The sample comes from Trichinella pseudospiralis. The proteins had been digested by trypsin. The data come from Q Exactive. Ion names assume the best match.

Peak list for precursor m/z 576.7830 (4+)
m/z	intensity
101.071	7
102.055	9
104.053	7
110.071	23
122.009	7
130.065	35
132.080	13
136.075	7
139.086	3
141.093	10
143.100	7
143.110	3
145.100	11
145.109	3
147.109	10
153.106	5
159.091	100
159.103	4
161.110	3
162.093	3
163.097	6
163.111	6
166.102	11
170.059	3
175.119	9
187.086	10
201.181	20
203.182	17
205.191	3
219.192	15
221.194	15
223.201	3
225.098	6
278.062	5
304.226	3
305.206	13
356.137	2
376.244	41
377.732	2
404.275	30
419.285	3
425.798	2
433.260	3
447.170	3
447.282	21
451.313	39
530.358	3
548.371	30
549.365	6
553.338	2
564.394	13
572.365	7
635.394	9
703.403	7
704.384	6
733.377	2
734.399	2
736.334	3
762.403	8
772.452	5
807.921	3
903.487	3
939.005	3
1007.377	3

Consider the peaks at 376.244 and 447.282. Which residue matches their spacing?
The distance between the peaks is 71.038, which fits the residue mass of alanine (A), 71.037.

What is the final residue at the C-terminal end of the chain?
K = lysine.

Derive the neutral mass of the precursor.
From (m/z − 1.00728) × 4 we get 2303.103 Da.

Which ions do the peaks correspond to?
101.071 imm(Q); 102.055 imm(E); 104.053 imm(M); 110.071 imm(H); 159.091 imm(W); 278.062 int(C(+45.99)Q); 305.206 whole tag; 356.137 int(MHS); 376.244 b1; 419.285 a2; 447.282 b2; 451.313 y1; 530.358 y2-H2O; 548.371 y2; 635.394 y3; 734.399 a4; 736.334 y10 2+; 762.403 b4; 772.452 y4; 903.487 y5

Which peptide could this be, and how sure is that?
(+304.21)-AAEWASGC(+45.99)QFMHSPK(+304.21), 0.99

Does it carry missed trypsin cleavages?
No site was missed.

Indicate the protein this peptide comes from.
GLIPR1-like protein 1 (GLIPR1L1, A0A0V1ECP8), residues 230 to 244.

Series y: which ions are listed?
y1, y2, y3, y4, y5 and y10.

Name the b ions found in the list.
b1, b2 and b4.